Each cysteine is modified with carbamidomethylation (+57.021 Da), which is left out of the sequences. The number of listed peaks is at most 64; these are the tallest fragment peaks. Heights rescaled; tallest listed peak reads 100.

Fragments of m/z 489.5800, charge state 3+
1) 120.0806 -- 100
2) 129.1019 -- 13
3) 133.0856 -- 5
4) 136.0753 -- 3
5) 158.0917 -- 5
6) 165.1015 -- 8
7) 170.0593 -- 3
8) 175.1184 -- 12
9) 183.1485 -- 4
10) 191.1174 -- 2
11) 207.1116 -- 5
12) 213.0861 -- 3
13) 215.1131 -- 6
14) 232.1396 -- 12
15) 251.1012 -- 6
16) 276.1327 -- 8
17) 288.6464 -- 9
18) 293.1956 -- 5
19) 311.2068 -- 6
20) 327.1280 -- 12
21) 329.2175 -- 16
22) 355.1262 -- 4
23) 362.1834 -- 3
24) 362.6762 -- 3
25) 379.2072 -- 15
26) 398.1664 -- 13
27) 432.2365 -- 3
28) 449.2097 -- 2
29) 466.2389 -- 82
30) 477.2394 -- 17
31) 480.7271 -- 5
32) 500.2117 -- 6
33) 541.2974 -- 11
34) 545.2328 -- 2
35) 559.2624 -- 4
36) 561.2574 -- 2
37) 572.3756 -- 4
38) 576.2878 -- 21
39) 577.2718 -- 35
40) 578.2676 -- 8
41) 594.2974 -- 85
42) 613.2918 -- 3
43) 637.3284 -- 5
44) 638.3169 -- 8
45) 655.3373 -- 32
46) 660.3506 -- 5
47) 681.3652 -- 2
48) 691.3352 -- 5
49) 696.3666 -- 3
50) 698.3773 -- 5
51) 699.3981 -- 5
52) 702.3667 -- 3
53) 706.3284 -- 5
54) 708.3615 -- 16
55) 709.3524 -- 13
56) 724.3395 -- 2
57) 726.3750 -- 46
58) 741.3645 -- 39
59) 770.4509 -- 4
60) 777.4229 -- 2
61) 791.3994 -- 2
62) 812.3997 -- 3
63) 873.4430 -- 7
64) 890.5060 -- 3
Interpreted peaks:
175.12	y1
232.14	y2
379.21	y3
466.24	y4
594.30	y5
741.36	y6
812.40	y7
329.22	b3
541.30	b5
655.34	b6
726.38	b7
873.44	b8
158.09	y1-NH3
215.11	y2-NH3
362.18	y3-NH3
449.21	y4-NH3
576.29	y5-H2O
577.27	y5-NH3
288.65	y5-H2O²⁺
724.34	y6-NH3
362.68	y6-NH3²⁺
561.26	y10-NH3²⁺
311.21	b3-H2O
637.33	b6-H2O
638.32	b6-NH3
708.36	b7-H2O
709.35	b7-NH3
698.38	a7
213.09	internal-PD
276.13	internal-FQ
327.13	internal-PDN
398.17	internal-PDNA
545.23	internal-PDNAF
120.08	immonium F
Best hit: KSIPDNAFQSFGR
P(correct): 0.90
Modifications: none
Error: -9.0 ppm
Explained intensity: 81%
Protein's organism: Homo sapiens
Stretches of unproven order: K1-I3, P4-D5

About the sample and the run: The specimen is from Homo sapiens. Fragmented by HCD.